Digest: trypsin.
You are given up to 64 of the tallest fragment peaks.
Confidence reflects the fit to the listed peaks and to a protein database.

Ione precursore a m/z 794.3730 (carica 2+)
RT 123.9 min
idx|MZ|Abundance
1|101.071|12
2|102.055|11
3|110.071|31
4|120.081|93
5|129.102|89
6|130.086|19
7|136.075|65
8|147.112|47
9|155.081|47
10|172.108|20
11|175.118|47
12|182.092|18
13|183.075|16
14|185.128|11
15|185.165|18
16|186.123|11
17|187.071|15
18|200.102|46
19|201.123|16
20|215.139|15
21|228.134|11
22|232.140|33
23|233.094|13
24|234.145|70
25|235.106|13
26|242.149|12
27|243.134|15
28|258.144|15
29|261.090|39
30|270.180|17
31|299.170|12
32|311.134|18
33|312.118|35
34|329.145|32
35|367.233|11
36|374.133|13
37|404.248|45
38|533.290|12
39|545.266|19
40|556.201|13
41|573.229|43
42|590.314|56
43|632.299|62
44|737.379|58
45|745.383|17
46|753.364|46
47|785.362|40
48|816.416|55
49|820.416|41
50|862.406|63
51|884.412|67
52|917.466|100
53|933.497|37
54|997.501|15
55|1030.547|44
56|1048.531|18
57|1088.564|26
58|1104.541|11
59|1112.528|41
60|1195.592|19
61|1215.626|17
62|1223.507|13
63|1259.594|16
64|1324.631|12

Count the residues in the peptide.
14 residues in total.

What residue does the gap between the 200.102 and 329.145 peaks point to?
Spacing 129.043 -> glutamate (E), residue mass 129.043.

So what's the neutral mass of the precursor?
By the relation M = (m/z − 1.00728) × 2, M is 1586.731 Da.

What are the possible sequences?
QAEFDIM(+15.99)FGEGISK (99%)

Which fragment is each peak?
a1 at 101.071, E immonium at 102.055, F immonium at 120.081, y1-H2O at 129.102, y1-NH3 at 130.086, y1 at 147.112, a2 at 172.108, b2-H2O at 182.092, b2-NH3 at 183.075, int. GE at 187.071, b2 at 200.102, int. IS at 201.123, y2 at 234.145, int. GIS at 258.144, b3-H2O at 311.134, b3-NH3 at 312.118, b3 at 329.145, y4 at 404.248, y5 at 533.290, b5-H2O at 573.229, y6 at 590.314, y7 at 737.379, prec-H2O(2+) at 785.362, y8-CH4SO at 820.416, y8 at 884.412, y9-CH4SO at 933.497, y9 at 997.501, y10-CH4SO at 1048.531, y10 at 1112.528, y11-CH4SO at 1195.592, b11-H2O at 1223.507, y11 at 1259.594, y12-CH4SO at 1324.631

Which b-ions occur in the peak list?
b2 and b3.

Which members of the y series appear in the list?
y1, y2, y4, y5, y6, y7, y8, y9, y10 and y11.